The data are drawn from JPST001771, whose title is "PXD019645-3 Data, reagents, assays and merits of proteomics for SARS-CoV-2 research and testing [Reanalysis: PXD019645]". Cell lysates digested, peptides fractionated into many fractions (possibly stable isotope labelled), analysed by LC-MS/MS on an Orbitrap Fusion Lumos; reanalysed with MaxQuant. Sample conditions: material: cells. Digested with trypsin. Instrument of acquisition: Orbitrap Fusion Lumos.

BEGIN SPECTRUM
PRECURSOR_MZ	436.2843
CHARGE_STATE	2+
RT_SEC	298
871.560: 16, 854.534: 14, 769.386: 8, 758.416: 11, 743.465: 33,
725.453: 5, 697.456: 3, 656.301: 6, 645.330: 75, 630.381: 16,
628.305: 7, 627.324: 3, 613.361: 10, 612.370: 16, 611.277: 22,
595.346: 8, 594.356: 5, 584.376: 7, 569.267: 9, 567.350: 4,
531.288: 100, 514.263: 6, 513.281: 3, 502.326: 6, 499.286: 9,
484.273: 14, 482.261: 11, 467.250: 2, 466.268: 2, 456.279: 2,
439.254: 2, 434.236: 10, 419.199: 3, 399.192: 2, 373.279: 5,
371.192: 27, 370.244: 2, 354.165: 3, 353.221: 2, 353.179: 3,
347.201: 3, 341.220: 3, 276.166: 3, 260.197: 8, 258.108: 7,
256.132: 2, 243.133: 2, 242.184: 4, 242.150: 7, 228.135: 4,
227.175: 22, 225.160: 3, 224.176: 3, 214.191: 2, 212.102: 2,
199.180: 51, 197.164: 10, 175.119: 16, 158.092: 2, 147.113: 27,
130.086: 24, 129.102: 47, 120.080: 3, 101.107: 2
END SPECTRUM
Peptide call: KLQELIK
Confidence: 75%
Could also be: KIQELLK [10%]; KLQELLK [10%]
Leucine and isoleucine cannot be told apart here.
Observed mass: 870.554 Da
Identified fragments for the leading candidate: 147.113 = y1, 260.197 = y2, 373.279 = y3, 502.326 = y4, 630.381 = y5, 743.465 = y6, 242.184 = b2, 370.244 = b3, 499.286 = b4, 612.370 = b5, 725.453 = b6, 129.102 = y1-H2O, 130.086 = y1-NH3, 613.361 = y5-NH3, 224.176 = b2-H2O, 225.160 = b2-NH3, 353.221 = b3-NH3, 482.261 = b4-NH3, 594.356 = b5-H2O, 595.346 = b5-NH3, 101.107 = a1, 214.191 = a2, 584.376 = a5, 697.456 = a6, 871.560 = prec, 353.179 = internal LQE-H2O, 371.192 = internal LQE, 484.273 = internal LQEL